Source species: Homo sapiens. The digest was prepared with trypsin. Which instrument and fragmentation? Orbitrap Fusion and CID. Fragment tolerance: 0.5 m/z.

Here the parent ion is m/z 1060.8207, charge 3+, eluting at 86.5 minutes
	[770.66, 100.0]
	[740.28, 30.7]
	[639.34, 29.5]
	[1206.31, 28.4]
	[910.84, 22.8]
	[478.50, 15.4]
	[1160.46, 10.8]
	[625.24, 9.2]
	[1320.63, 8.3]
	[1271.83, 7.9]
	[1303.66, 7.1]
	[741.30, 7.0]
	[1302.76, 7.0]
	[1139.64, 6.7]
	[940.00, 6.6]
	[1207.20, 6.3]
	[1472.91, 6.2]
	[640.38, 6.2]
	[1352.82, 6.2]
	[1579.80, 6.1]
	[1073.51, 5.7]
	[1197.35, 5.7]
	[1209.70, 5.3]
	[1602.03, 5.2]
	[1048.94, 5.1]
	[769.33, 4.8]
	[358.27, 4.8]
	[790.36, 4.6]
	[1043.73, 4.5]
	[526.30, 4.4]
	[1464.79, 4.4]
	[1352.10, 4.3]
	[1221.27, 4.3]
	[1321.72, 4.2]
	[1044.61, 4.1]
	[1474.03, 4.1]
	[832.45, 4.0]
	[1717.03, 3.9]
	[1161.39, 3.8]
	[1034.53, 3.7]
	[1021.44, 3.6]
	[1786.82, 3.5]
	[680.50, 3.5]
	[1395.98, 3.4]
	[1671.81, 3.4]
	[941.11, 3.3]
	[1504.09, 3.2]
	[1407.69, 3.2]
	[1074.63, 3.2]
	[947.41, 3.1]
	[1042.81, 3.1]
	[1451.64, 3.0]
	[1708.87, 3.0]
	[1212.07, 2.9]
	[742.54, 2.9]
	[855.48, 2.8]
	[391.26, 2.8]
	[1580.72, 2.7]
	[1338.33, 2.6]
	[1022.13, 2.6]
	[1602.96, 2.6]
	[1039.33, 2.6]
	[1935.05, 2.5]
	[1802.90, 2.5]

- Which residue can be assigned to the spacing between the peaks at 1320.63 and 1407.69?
  The observed gap, 87.06, agrees with the residue mass of serine (S), 87.03.

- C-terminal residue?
  Arginine, written R.

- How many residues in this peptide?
  Number of residues: 26.

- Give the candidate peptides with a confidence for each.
  (+229.16)-QPAIMPGQSYGLEDGSC(+57.02)SYK(+42.01)DFSESR [0.99]

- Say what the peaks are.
  b1 = 358.27; y3 = 391.26; y4 = 478.50; b3 = 526.30; y5 = 625.24; b4 = 639.34; b4 isotope = 640.38; y6 = 740.28; y6 isotope = 741.30; b5 = 770.66; y13 2+ = 790.36; y16 2+ = 940.00; y17 2+ = 1021.44; y8 = 1073.51; y8 isotope = 1074.63; b9 = 1139.64; y9 = 1160.46; y9 isotope = 1161.39; y21 2+ = 1206.31; b20 2+ = 1221.27; y22 2+ = 1271.83; b10 = 1302.76; y10-NH3 = 1303.66; y10 = 1320.63; y10 isotope = 1321.72; b22 2+ = 1352.10; b23 2+ = 1395.98; y11 = 1407.69; y12 = 1464.79; b12 = 1472.91; b12 isotope = 1474.03; y13 = 1579.80; y13 isotope = 1580.72; b13 = 1602.03; b13 isotope = 1602.96; y14 = 1708.87; b14 = 1717.03